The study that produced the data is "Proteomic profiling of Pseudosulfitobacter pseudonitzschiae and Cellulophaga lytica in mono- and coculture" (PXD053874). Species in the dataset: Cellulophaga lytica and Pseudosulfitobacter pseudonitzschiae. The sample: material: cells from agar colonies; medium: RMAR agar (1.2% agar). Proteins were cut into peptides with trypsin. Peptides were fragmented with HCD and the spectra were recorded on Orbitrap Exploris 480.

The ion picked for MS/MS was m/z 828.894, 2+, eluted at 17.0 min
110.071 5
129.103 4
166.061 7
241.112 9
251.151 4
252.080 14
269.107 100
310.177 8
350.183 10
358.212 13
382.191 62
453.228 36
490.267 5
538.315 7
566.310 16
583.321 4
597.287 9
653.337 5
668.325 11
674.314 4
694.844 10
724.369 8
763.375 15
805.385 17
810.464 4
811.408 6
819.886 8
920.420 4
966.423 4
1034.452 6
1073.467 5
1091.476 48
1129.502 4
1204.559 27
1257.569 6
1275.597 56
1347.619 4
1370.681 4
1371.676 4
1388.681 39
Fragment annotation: {"b2": 269.107, "b3": 382.191, "y12": 1275.597, "y10": 1091.476, "y13": 1388.681, "b4": 453.228, "y11": 1204.559, "y7": 805.385, "b5": 566.310, "y14(2+)": 763.375, "y6": 668.325, "y13(2+)": 694.844, "a2": 241.112, "y5": 597.287, "p-H2O(2+)": 819.886, "y2": 310.177, "a5": 538.315, "y9": 1034.452, "y10-H2O": 1073.467, "immonium H": 110.071, "b13(2+)": 674.314, "y8": 920.420, "y13-H2O+i": 1371.676, "b13": 1347.619, "y1-H2O": 129.103, "y13-H2O": 1370.681, "int HI": 251.151}
Proposed sequence: MHIAIGNDHAGTEYK
Confidence in the match: very high, 99%
Modified residues: none
Formula: C71H109N21O23S
Calculated monoisotopic mass: 1655.7726 Da
Explained intensity: 85%
Backbone bonds with an ion: 11 of 14
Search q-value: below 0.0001
Protein: Sugar-phosphate isomerase, RpiB/LacA/LacB family (Celly_1312, F0RH99)
Residues: 1-15
Measured neutral mass: 1655.773 Da
Order not shown by the fragments: G11-E13, Y14-K15